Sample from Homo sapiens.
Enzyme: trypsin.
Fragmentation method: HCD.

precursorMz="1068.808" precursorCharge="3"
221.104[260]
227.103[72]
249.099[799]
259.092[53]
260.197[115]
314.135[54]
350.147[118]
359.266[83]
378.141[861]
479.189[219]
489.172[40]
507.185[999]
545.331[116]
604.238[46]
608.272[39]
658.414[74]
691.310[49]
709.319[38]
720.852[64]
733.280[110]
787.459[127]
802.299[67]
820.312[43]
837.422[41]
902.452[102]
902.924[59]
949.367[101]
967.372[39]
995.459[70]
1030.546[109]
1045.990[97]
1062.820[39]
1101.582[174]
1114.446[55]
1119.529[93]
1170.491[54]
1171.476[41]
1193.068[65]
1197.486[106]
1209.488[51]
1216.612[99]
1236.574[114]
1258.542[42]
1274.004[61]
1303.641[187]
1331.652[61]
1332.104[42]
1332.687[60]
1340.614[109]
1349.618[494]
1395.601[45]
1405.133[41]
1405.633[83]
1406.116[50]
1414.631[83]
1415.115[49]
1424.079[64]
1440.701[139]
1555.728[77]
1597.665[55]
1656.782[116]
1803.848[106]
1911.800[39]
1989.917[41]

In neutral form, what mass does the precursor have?
First m/z − 1.00728, then × 3: 3203.402 Da.

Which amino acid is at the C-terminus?
Lysine (K)

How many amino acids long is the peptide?
Length: 28 residues.

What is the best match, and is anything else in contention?
(-17.03)-QHEEPESFFTWFTDHSDAGADELGEVIK (99%)

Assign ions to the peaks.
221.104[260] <a2>
227.103[72] <internal EP>
249.099[799] <b2>
259.092[53] <internal EE>
260.197[115] <y2>
314.135[54] <internal PES>
350.147[118] <a3>
359.266[83] <y3>
378.141[861] <b3>
479.189[219] <a4>
489.172[40] <b4-H2O>
507.185[999] <b4>
545.331[116] <y5>
604.238[46] <b5>
608.272[39] <internal PESFF>
658.414[74] <y6>
691.310[49] <?>
709.319[38] <internal PESFFT>
720.852[64] <y14++>
733.280[110] <b6>
787.459[127] <y7>
802.299[67] <b7-H2O>
820.312[43] <b7>
837.422[41] <?>
902.452[102] <?>
902.924[59] <?>
949.367[101] <b8-H2O>
967.372[39] <?>
995.459[70] <y18++>
1030.546[109] <y10>
1045.990[97] <y19++>
1062.820[39] <?>
1101.582[174] <y11>
1114.446[55] <b9>
1119.529[93] <y20++>
1170.491[54] <?>
1171.476[41] <?>
1193.068[65] <y21++>
1197.486[106] <b10-H2O>
1209.488[51] <b21++>
1216.612[99] <y12>
1236.574[114] <y22++>
1258.542[42] <?>
1274.004[61] <b22++>
1303.641[187] <y13>
1331.652[61] <?>
1332.104[42] <?>
1332.687[60] <?>
1340.614[109] <y24-H2O++>
1349.618[494] <y24++>
1395.601[45] <?>
1405.133[41] <y25-H2O++>
1405.633[83] <y25-NH3++>
1406.116[50] <?>
1414.631[83] <?>
1415.115[49] <?>
1424.079[64] <?>
1440.701[139] <y14>
1555.728[77] <y15>
1597.665[55] <?>
1656.782[116] <y16>
1803.848[106] <y17>
1911.800[39] <?>
1989.917[41] <y18>

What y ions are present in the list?
y2, y3, y5, y6, y7, y10, y11, y12, y13, y14, y15, y16, y17, y18, y19, y20, y21, y22 and y24.